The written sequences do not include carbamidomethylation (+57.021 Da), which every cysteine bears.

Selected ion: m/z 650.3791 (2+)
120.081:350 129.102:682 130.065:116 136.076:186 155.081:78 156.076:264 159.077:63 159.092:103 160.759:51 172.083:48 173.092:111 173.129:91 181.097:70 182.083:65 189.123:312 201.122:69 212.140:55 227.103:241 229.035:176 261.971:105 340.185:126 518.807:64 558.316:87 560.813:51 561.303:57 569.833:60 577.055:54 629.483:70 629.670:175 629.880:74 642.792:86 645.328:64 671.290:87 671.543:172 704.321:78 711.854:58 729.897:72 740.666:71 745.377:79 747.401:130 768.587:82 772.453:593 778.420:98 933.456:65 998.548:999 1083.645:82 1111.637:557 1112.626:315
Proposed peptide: KSTLQTLPEIVA
Estimated confidence: 90%
Competing matches: none
Modifications: none
Elemental formula: C58H102N14O19
Cleavages seen: 4 of 11
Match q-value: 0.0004
Source protein: Mitochondrial proton/calcium exchanger protein (LETM1, O95202)
Location: 434-445
Organism: Homo sapiens
Precursor neutral mass: 1298.744 Da
Ions assigned: {"998.548": "b9", "772.453": "b7", "1111.637": "b10", "189.123": "y2", "340.185": "int. LPE", "558.316": "b5"}

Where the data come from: The biological source of the sample is Homo sapiens. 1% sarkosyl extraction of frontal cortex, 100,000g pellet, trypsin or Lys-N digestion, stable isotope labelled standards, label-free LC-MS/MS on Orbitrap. Digest: Lys-N. Fragment spectra were generated by HCD and measured on Orbitrap Eclipse.